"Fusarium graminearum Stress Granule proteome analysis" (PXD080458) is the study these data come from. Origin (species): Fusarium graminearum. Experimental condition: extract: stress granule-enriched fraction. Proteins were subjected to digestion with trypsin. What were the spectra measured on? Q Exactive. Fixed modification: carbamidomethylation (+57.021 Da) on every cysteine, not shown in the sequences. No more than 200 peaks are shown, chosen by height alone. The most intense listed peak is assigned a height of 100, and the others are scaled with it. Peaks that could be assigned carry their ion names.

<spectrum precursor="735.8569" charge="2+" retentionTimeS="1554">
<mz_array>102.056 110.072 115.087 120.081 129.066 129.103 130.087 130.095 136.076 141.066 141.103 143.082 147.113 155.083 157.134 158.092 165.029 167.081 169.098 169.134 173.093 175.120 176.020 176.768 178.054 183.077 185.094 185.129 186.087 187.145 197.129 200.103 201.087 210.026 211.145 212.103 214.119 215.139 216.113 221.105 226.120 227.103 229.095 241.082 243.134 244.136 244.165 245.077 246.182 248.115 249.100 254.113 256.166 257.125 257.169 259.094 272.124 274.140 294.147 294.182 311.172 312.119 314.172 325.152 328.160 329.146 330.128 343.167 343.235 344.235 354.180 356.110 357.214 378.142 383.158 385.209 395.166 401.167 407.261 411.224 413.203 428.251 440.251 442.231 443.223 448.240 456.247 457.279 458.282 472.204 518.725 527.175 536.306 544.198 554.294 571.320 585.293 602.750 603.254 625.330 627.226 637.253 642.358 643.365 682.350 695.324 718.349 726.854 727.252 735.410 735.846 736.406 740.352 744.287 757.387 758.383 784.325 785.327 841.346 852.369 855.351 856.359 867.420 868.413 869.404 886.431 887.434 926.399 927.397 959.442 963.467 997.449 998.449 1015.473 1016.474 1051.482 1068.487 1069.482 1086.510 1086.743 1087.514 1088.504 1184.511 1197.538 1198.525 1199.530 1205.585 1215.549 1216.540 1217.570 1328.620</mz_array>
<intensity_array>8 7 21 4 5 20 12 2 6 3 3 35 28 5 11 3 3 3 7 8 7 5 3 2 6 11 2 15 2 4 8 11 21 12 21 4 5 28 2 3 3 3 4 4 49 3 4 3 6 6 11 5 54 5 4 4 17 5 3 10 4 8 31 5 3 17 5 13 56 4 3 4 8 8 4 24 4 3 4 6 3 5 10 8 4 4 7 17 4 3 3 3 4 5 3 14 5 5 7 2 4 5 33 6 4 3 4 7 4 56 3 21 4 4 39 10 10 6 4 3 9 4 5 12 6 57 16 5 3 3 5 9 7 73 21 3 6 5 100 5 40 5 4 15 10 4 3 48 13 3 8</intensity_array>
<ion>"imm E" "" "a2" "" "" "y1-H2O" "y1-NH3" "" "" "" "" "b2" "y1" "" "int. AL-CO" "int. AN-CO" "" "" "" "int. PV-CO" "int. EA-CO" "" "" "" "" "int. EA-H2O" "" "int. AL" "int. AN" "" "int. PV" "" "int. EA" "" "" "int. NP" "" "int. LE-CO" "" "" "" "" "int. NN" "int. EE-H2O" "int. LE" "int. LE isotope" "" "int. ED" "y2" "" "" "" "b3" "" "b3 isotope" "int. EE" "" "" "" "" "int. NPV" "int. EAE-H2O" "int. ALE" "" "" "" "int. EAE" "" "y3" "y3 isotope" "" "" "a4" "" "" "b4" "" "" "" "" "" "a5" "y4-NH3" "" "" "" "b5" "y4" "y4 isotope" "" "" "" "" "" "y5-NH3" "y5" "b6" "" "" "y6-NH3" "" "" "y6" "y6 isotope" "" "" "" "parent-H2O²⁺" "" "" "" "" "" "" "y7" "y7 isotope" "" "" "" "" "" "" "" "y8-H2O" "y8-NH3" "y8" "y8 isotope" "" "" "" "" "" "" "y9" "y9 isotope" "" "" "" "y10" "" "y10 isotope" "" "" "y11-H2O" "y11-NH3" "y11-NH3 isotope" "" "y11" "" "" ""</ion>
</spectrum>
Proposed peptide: AALEAEEDANNPVK
Confidence: confident, 99%
Calculated mass: 1469.6998 Da | Error: -0.4 ppm | Matched intensity: 66% | Cleavages seen: 12 of 13 | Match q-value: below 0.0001 | Organism: Gibberella zeae | Precursor neutral mass: 1469.699 Da | Order not fixed by the main ion series: none